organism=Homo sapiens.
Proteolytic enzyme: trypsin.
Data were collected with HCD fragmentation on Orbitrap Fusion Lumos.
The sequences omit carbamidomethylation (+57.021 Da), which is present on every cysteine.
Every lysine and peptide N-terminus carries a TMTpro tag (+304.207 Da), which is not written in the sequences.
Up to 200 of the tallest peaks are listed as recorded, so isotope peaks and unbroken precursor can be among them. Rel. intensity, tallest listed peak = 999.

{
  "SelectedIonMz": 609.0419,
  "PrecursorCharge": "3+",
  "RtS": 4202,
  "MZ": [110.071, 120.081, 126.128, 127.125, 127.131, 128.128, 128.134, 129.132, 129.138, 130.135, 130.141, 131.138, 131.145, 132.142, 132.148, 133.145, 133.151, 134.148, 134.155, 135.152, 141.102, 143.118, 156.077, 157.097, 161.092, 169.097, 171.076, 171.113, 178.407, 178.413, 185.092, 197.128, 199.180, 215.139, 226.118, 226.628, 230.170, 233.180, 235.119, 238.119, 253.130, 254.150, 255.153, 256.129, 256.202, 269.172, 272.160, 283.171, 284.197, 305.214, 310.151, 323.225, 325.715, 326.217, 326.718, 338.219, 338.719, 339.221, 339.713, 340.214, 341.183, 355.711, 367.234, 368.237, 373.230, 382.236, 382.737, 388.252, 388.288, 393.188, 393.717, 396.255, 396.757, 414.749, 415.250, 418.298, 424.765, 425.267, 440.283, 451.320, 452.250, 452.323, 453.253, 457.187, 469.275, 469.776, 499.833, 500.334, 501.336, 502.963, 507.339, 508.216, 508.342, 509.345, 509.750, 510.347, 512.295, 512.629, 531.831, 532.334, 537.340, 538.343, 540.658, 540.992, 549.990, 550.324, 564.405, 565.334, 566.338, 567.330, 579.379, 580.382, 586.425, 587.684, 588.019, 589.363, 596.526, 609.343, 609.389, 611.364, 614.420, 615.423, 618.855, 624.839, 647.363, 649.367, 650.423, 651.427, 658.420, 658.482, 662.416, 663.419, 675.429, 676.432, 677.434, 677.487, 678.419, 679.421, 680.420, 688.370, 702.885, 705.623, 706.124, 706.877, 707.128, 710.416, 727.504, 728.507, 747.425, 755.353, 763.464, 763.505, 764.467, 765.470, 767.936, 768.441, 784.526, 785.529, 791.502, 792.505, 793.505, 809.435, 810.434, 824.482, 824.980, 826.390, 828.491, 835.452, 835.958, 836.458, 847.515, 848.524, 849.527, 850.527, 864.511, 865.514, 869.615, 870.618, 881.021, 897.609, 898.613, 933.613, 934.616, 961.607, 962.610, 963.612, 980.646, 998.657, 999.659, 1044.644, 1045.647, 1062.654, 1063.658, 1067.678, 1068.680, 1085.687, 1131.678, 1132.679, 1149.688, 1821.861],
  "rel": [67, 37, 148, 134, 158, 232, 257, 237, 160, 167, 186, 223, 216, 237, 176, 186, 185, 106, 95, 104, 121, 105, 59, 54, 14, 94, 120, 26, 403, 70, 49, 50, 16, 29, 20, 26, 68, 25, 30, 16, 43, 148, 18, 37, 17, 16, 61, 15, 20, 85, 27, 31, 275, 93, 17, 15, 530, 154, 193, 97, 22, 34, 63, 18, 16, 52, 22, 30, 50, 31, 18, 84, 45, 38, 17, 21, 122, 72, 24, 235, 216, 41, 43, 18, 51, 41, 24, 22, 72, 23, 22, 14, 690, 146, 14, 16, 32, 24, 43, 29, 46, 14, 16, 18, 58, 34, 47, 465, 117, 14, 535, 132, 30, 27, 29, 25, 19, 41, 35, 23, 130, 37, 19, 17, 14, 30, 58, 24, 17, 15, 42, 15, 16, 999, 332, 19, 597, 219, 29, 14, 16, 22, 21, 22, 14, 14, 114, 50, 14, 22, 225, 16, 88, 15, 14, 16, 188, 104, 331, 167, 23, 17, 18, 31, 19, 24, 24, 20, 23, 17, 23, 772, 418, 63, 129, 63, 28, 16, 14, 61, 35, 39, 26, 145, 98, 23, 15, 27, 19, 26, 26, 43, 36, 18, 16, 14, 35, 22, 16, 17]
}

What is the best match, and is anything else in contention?
#1 M[+15.9949]LILGITSPAGK (0.99)

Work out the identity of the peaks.
reporter (126.128), reporter (127.125), reporter (127.131), reporter (128.128), reporter (128.134), reporter (129.132), reporter (129.138), reporter (130.135), reporter (130.141), reporter (131.138), reporter (131.145), reporter (132.142), reporter (132.148), reporter (133.145), reporter (133.151), reporter (134.148), reporter (134.155), reporter (135.152), PA-CO internal (141.102), LG-CO internal (143.118), SP-CO internal (157.097), PA internal (169.097), LG internal (171.113), SP internal (185.092), IT-H2O internal (197.128), IT internal (215.139), PAG internal (226.118), SPA-H2O internal (238.119), GIT-H2O internal (254.150), GIT-H2O internal M+1 (255.153), SPA internal (256.129), GIT internal (272.160), ILG internal (284.197), whole tag (305.214), y4 2+ (338.719), y4 2+ M+1 (339.221), y5-H2O 2+ (373.230), y5 2+ (382.236), y5 2+ M+1 (382.737), y1 (451.320), b1 (452.250), y1 M+1 (452.323), b1 M+1 (453.253), b2-CH4SO (501.336), y2 (508.342), y2 M+1 (509.345), y2 M+2 (510.347), a2 (537.340), a2 M+1 (538.343), b2 (565.334), b2 M+1 (566.338), y3 (579.379), y3 M+1 (580.382), b3-CH4SO (614.420), b3-CH4SO M+1 (615.423), a3 (650.423), a3 M+1 (651.427), y4-H2O (658.420), y4 (676.432), y4 M+1 (677.434), b3 (678.419), b3 M+1 (679.421), b3 M+2 (680.420), b4-CH4SO (727.504), b4-CH4SO M+1 (728.507), y5 (763.464), a4 (763.505), y5 M+1 (764.467), y5 M+2 (765.470), b5-CH4SO (784.526), b5-CH4SO M+1 (785.529), b4 (791.502), b4 M+1 (792.505), b4 M+2 (793.505), b5 (848.524), b5 M+1 (849.527), b5 M+2 (850.527), y6 (864.511), y6 M+1 (865.514), b6-CH4SO (897.609), b6-CH4SO M+1 (898.613), a6 (933.613), a6 M+1 (934.616), b6 (961.607), b6 M+1 (962.610), b6 M+2 (963.612), b7-CH4SO (998.657), b7-CH4SO M+1 (999.659), b7-H2O (1044.644), b7-H2O M+1 (1045.647), b7 (1062.654), b7 M+1 (1063.658), b8-CH4SO (1085.687), b8-H2O (1131.678), b8-H2O M+1 (1132.679), b8 (1149.688)

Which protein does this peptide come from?
Phosphoenolpyruvate carboxykinase [GTP], mitochondrial (PCK2, Q16822), residues 283 to 294.

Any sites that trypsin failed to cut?
There are none.